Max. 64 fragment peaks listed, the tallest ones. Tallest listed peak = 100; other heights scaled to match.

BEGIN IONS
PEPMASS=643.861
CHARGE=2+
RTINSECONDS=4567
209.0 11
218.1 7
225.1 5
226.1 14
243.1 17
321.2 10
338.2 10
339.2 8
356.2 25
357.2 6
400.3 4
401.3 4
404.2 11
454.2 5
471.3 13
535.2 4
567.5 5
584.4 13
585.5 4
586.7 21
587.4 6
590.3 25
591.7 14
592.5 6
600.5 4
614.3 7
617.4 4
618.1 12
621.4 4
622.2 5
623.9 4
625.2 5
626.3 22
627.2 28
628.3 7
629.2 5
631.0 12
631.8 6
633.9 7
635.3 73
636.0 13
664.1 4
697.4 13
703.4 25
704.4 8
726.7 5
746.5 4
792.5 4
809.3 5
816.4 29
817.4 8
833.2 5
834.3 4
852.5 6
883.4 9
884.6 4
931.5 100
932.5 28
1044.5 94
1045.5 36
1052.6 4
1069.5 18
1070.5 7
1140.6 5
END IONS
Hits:
- NKIDIIWGEAK, probability 0.99
Mods: none | Calculated monoisotopic mass: 1285.7030 Da | Intensity explained: 69% | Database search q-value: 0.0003 | Measured neutral mass: 1285.707 Da
Labelled peaks: 218.1 (y2), 225.1 (b2-H2O), 226.1 (b2-NH3), 243.1 (b2), 338.2 (b3-H2O), 356.2 (b3), 357.2 (b3 13C), 404.2 (y4), 454.2 (b4-NH3), 471.3 (b4), 584.4 (b5), 585.5 (b5 13C), 590.3 (y5), 635.3 (prec-H2O^2), 697.4 (b6), 703.4 (y6), 704.4 (y6 13C), 816.4 (y7), 817.4 (y7 13C), 883.4 (b7), 884.6 (b7 13C), 931.5 (y8), 932.5 (y8 13C), 1044.5 (y9), 1045.5 (y9 13C), 1052.6 (b9-NH3), 1069.5 (b9), 1070.5 (b9 13C), 1140.6 (b10)

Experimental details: Peptides were generated by digestion with trypsin. These are CID spectra acquired on LTQ Orbitrap. Fragments were measured at unit resolution, so match them within 0.5 m/z.